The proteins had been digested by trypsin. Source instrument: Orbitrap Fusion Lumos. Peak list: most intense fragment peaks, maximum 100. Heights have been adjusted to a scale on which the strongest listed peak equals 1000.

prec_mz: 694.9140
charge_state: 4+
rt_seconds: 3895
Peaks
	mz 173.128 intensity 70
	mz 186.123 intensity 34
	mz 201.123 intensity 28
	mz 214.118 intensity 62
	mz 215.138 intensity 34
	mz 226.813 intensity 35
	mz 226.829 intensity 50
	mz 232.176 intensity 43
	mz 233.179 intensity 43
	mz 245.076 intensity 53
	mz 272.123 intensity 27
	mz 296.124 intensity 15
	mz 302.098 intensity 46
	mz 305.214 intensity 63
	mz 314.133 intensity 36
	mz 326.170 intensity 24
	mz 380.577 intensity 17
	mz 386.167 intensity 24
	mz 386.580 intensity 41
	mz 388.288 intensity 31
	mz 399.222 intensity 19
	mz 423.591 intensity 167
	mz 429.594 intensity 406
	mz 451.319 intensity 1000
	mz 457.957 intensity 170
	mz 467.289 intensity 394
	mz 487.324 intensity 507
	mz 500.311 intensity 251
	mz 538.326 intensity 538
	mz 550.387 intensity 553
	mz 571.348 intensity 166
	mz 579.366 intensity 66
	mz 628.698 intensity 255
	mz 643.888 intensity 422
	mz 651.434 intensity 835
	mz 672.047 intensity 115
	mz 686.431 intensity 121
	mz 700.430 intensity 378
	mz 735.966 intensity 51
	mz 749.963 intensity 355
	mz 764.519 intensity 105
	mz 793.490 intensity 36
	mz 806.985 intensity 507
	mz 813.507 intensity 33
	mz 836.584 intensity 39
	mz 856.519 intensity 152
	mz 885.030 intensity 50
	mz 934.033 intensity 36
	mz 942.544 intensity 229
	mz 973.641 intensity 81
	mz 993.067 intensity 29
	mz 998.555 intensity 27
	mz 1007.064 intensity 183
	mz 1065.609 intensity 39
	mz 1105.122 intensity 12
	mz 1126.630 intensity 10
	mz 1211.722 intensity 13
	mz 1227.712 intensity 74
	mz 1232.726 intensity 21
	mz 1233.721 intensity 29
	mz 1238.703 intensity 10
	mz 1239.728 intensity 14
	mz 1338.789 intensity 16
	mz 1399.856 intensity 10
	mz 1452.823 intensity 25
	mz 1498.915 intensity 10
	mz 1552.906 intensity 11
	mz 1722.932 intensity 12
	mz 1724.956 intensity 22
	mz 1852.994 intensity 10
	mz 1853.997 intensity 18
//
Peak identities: [(451.319, "y1 +K[+304.2071]"), (550.387, "y2 +V"), (651.434, "y3 +T"), (764.519, "y4 +I"), (1065.609, "y7 +GDE"), (836.584, "b2 +[+304.2071]-VK[+304.2071]"), (973.641, "b3 +H"), (487.324, "b3++"), (579.366, "b5++ +PS"), (386.580, "b5+++"), (643.888, "b6++ +E"), (429.594, "b6+++"), (1399.856, "b7 +I"), (700.430, "b7++"), (467.289, "b7+++"), (1498.915, "b8 +V"), (749.963, "b8++"), (500.311, "b8+++"), (806.985, "b9++ +N"), (538.326, "b9+++"), (856.519, "b10++ +V"), (571.348, "b10+++"), (885.030, "b11++ +G"), (942.544, "b12++ +D"), (628.698, "b12+++"), (1007.064, "b13++ +E"), (934.033, "b12-NH3++"), (998.555, "b13-NH3++"), (1105.122, "b15-H2O++"), (173.128, "int(TV-CO)"), (186.123, "int(VN-CO)"), (201.123, "int(TV)"), (214.118, "int(VN)"), (215.138, "int(IT)"), (245.076, "int(DE)"), (272.123, "int(VGD)"), (296.124, "int(PSE-H2O)"), (302.098, "int(GDE)"), (314.133, "int(PSE)"), (386.167, "int(NVGD)"), (305.214, "tag ion")]
Suggested sequence: [+304.2071]-VK[+304.2071]HPSEIVNVGDEITVK[+304.2071], probability 99%
Precursor mass error: -1.7 ppm
Intensity explained: 87%
Cleavages seen: 14 of 16
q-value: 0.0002
Observed mass: 2775.627 Da
Residues whose order the peaks leave open: V1-K2, P4-S5